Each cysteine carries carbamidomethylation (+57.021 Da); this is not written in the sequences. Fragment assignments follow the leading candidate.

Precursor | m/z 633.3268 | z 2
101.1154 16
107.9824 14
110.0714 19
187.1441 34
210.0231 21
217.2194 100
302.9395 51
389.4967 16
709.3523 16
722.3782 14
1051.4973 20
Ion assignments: 187.1441 -> a2, 709.3523 -> y5, 1051.4973 -> y8
Assignment: TLNEVKNYER (prob. 60%)

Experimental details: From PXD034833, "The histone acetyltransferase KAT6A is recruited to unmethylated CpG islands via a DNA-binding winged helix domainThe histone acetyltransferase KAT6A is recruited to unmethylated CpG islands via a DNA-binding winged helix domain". Biological source: Homo sapiens. Sample conditions: strain: HEK293; material: cells; extract: FLAG immunoprecipitation. Digestion: trypsin. Spectra were acquired by HCD fragmentation; the instrument was Q Exactive HF.